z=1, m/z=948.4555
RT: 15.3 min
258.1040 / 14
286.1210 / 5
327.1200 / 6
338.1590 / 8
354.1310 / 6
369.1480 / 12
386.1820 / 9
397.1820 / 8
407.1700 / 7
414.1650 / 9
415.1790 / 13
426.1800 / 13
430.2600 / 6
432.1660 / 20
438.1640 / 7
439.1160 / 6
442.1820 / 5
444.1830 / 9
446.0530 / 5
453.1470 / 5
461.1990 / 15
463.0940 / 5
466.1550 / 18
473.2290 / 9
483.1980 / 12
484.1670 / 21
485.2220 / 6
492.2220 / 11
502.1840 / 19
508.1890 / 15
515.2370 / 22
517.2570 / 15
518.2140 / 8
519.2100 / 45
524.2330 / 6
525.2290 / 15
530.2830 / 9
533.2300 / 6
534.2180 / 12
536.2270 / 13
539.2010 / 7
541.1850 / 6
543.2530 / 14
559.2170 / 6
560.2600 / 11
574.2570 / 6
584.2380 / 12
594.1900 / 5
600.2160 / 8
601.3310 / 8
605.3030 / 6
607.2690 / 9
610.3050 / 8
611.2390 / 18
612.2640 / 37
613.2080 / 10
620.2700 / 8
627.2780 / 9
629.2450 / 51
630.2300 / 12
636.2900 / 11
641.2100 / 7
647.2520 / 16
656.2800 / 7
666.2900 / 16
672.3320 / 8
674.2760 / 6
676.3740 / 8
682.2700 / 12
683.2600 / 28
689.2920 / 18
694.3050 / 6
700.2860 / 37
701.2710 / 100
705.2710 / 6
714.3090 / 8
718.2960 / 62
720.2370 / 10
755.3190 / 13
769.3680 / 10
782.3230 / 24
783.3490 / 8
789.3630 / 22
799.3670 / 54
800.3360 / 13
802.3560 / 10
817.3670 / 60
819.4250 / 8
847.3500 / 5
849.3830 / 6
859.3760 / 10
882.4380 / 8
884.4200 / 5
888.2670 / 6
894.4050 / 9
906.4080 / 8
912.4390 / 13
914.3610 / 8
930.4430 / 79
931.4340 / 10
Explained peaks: 258.1040 = b2; 414.1650 = b4-H2O; 430.2600 = y4; 432.1660 = b4; 629.2450 = b6-H2O; 630.2300 = b6-NH3; 647.2520 = b6; 700.2860 = b7-H2O; 701.2710 = b7-NH3; 718.2960 = b7; 789.3630 = a8; 800.3360 = b8-NH3; 817.3670 = b8; 930.4430 = parent-H2O; 931.4340 = parent-NH3
Best candidate: QESSSQAVL (confidence 99%)
PTMs: none
Mass error: -8.2 ppm
Share of listed intensity explained: 35%
Backbone bonds with an ion: 6 of 8
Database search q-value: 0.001
Organism: Homo sapiens
Observed mass: 947.448 Da

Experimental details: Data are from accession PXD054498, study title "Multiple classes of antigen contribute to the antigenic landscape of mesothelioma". The biological source of the sample is Homo sapiens. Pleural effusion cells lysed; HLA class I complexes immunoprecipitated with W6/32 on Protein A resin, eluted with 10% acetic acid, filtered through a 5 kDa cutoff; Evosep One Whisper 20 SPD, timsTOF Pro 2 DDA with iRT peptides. Sample conditions: material: pleural effusion cells; clinical group: epithelioid malignant pleural mesothelioma; extract: HLA class I peptides (W6/32 immunoprecipitation). These peptides were analyzed without prior protease digestion. These spectra were measured on Bruker Daltonics timsTOF series.